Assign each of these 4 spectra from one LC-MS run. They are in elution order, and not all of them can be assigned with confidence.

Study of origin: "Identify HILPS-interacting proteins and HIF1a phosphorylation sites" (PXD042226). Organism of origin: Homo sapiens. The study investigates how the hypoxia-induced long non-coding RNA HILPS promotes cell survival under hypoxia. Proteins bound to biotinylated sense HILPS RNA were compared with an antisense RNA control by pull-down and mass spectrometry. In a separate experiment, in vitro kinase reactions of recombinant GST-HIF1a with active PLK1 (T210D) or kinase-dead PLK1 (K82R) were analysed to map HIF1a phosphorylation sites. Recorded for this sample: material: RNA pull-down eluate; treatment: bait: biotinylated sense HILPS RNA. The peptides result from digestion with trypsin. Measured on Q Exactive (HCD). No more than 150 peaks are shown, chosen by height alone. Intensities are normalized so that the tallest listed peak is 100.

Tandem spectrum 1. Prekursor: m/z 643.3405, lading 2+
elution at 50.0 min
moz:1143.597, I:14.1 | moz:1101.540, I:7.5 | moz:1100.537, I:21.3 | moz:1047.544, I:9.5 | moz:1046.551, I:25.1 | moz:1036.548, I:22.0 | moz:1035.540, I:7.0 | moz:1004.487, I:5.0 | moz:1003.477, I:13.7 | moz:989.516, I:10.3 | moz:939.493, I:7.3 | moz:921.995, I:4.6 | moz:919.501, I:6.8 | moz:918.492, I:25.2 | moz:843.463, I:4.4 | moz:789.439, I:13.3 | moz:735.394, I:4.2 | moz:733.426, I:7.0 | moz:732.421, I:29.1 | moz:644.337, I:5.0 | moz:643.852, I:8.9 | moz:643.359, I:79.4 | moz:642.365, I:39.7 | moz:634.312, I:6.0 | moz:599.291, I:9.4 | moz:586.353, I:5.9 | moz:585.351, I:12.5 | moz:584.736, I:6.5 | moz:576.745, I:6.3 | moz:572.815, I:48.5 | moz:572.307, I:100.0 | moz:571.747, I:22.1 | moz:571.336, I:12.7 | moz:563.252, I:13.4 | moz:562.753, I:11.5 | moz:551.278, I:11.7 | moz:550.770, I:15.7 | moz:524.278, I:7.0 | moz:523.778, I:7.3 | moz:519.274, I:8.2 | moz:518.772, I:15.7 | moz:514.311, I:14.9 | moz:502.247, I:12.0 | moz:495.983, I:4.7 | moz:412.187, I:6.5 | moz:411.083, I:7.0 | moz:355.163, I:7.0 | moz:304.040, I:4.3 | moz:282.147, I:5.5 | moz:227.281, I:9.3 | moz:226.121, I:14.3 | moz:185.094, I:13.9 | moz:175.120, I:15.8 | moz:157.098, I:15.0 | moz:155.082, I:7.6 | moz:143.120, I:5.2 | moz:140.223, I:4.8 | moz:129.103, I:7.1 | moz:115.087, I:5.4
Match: AAPGAE[+57.0215]FAPNKR (medium)
Peak assignments: y1 = 175.120; y4 = 514.311; y5 = 585.351; y6 = 732.421; y7 = 918.492; y8 = 989.516; y9 = 1046.551; y9^2 = 523.778; y10 = 1143.597; y10^2 = 572.307; a2 = 115.087; internal-PG = 155.082; internal-APG = 226.121; internal-PGAE[+57.0215] = 412.187; y9^2 isotope = 524.278; y5 isotope = 586.353; y6 isotope = 733.426; y7 isotope = 919.501

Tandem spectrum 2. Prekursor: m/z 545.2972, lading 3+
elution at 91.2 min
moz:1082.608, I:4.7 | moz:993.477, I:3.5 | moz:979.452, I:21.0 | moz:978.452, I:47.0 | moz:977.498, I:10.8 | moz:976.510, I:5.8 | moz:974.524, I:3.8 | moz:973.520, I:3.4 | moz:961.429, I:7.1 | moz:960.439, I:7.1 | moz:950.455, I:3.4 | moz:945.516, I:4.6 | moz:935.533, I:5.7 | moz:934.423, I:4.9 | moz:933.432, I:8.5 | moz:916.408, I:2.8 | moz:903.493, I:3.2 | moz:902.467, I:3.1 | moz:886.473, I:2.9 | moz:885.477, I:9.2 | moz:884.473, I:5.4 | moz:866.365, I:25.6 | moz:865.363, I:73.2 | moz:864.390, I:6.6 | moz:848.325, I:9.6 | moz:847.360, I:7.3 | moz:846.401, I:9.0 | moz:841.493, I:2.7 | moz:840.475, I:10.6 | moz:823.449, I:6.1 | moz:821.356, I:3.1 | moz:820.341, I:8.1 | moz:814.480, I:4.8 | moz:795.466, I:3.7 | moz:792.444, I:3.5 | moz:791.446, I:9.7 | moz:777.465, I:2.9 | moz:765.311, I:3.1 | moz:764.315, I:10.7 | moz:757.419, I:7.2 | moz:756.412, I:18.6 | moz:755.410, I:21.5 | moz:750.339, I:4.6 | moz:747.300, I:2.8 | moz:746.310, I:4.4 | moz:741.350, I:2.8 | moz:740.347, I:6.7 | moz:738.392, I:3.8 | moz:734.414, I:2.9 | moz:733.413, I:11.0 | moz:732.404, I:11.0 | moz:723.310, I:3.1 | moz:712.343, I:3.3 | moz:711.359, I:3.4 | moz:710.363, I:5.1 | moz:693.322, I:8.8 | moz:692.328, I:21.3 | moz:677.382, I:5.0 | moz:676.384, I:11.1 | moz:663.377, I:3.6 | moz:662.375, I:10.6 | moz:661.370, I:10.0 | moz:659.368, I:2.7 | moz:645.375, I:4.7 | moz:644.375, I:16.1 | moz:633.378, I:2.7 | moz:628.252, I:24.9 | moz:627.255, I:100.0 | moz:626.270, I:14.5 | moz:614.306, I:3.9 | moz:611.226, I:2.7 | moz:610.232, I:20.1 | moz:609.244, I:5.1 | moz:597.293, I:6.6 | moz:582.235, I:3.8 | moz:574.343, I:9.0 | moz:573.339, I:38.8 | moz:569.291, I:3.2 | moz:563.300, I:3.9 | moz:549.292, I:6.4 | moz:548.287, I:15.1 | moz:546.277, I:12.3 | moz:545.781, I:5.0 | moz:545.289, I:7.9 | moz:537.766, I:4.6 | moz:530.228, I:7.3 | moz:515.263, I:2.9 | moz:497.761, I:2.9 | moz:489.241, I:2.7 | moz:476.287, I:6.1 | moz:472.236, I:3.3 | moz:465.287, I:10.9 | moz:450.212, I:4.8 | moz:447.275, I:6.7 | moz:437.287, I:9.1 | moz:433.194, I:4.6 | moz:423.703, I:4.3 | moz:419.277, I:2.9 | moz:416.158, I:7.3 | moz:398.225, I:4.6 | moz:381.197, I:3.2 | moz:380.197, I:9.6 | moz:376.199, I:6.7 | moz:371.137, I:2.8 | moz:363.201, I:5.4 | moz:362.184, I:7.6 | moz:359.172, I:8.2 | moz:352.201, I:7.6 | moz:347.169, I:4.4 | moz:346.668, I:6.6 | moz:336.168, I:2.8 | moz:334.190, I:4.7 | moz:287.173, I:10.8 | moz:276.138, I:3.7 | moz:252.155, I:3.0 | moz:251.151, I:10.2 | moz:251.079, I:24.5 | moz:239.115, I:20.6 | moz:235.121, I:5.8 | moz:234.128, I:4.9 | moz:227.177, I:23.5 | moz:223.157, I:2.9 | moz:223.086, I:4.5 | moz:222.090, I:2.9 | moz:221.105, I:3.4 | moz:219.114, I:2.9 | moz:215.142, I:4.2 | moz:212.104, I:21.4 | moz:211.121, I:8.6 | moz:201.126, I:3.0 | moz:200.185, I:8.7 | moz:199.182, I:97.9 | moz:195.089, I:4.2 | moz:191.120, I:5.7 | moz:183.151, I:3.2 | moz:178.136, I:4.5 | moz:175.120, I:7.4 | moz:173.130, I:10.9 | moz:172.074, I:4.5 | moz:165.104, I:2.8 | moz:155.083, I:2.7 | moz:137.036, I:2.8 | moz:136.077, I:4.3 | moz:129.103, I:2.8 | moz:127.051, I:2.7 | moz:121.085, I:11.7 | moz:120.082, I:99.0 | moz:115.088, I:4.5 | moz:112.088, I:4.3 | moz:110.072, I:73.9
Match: HLEPALAFQ[-17.0265]LELNR (medium)
Peak assignments: y1 = 175.120; y5 = 644.375; y6 = 755.410; y7 = 902.467; y8 = 973.520; b2 = 251.151; b3 = 380.197; b5 = 548.287; b6 = 661.370; b7 = 732.404; y6-17 = 738.392; y7-18 = 884.473; b3-18 = 362.184; a2 = 223.157; a3 = 352.201; a6 = 633.378; H immonium = 110.072; R-17 immonium = 112.088; F immonium = 120.082; F immonium isotope = 121.085; b2 isotope = 252.155; b3 isotope = 381.197; b5 isotope = 549.292; y5 isotope = 645.375; y6 isotope = 756.412; y6 2nd isotope = 757.419; y8 isotope = 974.524

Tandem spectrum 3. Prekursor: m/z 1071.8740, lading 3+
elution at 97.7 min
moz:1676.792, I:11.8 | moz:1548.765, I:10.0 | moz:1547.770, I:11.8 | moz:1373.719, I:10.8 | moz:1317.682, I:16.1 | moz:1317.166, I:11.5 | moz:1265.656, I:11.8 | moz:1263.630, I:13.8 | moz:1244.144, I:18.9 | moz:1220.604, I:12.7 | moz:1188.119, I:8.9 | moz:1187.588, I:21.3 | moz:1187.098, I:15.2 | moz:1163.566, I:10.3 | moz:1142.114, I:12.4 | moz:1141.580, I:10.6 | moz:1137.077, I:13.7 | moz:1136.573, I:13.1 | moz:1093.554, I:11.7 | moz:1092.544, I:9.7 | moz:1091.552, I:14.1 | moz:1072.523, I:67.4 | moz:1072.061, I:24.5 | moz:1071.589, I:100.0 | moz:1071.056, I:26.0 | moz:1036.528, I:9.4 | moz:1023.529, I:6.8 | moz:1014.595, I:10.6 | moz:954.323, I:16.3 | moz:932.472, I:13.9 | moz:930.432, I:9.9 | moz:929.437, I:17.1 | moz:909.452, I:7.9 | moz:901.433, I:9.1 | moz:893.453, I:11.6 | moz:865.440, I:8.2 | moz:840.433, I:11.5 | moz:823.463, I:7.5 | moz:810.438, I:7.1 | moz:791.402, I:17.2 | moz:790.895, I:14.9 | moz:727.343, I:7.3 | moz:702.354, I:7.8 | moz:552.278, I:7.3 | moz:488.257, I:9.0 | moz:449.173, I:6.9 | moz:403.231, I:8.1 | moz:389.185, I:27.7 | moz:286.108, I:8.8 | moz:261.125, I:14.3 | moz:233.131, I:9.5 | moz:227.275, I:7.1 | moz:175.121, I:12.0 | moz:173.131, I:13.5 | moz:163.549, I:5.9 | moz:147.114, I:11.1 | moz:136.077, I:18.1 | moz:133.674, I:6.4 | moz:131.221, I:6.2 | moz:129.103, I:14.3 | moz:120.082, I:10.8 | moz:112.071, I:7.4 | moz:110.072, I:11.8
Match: DTSYLFITGPDVVKSVTNEDVTQEELGGAK via the M+1 peak (fairly high)
Intensity explained: 21%
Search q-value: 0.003
Peak assignments: y1 = 147.114; y9 = 932.472; y16 = 1676.792; y22^2 = 1136.573; y23^2 = 1187.098; y25^2 = 1317.166; y26^2 = 1373.719; b6 = 727.343; b7 = 840.433; b20^2 = 1091.552; y1-18 = 129.103; b3-18 = 286.108; b4-18 = 449.173; F immonium = 120.082; Y immonium = 136.077; y22^2 isotope = 1137.077

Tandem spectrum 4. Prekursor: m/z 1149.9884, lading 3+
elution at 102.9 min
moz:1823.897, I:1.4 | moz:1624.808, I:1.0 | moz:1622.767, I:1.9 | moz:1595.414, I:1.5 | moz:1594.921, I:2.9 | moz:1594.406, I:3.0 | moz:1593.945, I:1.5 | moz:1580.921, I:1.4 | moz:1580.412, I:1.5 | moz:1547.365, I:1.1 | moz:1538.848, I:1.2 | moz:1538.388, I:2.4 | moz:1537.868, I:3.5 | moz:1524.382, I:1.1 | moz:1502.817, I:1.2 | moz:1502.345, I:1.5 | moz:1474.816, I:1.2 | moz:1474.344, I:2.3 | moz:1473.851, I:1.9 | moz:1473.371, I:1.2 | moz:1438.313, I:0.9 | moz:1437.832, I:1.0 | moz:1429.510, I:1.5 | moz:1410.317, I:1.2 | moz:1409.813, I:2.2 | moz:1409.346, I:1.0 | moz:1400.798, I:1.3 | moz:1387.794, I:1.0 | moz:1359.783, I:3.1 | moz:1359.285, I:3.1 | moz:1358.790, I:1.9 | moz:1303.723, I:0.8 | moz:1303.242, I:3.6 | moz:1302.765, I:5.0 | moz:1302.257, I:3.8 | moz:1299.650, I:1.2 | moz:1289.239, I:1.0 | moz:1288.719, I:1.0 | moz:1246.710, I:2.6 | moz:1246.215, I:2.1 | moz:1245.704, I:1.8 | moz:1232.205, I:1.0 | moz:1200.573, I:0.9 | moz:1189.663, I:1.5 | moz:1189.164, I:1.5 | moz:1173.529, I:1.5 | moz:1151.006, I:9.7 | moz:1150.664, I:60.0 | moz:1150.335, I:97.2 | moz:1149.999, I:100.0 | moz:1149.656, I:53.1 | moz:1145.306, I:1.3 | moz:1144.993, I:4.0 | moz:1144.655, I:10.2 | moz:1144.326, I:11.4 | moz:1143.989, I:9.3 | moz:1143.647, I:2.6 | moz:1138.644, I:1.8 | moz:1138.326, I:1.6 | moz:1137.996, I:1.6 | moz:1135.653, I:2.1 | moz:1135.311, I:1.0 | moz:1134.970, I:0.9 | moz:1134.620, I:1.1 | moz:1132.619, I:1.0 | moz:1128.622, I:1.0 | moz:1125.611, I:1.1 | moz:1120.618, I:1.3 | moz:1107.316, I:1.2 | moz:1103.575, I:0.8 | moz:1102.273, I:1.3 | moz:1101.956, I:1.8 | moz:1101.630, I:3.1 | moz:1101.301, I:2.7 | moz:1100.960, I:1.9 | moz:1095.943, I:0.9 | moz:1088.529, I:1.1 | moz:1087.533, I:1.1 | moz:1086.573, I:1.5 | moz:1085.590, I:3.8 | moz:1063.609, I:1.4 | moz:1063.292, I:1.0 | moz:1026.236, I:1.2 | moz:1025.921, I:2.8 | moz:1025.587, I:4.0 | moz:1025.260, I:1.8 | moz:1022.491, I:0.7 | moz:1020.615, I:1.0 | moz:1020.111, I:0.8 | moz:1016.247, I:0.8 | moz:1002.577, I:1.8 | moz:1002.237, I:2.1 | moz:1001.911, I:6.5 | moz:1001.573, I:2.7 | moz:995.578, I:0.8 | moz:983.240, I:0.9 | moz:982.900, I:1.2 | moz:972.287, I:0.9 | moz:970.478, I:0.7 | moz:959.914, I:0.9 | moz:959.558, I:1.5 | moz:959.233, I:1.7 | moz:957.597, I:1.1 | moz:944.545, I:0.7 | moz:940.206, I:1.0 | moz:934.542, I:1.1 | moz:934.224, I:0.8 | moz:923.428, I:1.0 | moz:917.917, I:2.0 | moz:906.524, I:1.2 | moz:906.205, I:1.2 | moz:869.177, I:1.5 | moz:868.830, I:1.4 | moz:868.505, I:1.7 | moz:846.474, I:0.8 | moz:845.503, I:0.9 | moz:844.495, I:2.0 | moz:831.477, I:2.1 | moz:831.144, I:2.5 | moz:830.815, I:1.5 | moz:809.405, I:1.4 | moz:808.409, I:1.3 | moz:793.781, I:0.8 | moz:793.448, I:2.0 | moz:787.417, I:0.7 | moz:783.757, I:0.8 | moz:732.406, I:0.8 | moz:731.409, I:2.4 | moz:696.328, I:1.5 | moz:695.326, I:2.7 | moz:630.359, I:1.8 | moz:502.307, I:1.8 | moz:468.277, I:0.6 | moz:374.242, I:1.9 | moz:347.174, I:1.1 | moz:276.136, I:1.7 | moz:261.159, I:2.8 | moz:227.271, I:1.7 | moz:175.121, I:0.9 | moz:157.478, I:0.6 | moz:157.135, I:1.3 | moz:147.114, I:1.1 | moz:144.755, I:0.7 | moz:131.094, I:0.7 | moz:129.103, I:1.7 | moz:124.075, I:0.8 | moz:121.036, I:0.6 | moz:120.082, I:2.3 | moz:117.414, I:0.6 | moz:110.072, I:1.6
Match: AIGIGAYLVRLGQRTIQVENSHLILTGAGALNK via the M+1 peak (low) / AIGIGAYLVRLGQ[+0.9840]RTIQVENSHLILTGAGALNK (very low) / AIGIGAYLVRLGQRTIQ[+0.9840]VENSHLILTGAGALNK (very low)
Peak assignments for the first candidate: y1 = 147.114; y2 = 261.159; y3 = 374.242; y5 = 502.307; y7 = 630.359; y8 = 731.409; y9 = 844.495; y10 = 957.597; b19^2 = 1020.111; b21^2 = 1120.618; b22^2 = 1189.164; b23^2 = 1245.704; b24^2 = 1302.257; b25^2 = 1358.790; b26^2 = 1409.346; b27^2 = 1437.832; b28^2 = 1473.371; b31^2 = 1593.945; y1-18 = 129.103; y27-18^2 = 1473.851; y29-18^2 = 1537.868; y29-17^2 = 1538.388; y30-18^2 = 1594.406; b26-17^2 = 1400.798; a2 = 157.135; precursor-18^3 = 1143.647; precursor-17^3 = 1143.989; H immonium = 110.072; y8 isotope = 732.406; y9 isotope = 845.503; b19^2 isotope = 1020.615; precursor-17^3 isotope = 1144.326; precursor-17^3 2nd isotope = 1144.655; precursor-17^3 3rd isotope = 1144.993; b22^2 isotope = 1189.663; b23^2 isotope = 1246.215; b23^2 2nd isotope = 1246.710; b24^2 isotope = 1302.765; b25^2 isotope = 1359.285; b25^2 2nd isotope = 1359.783; y27-18^2 isotope = 1474.344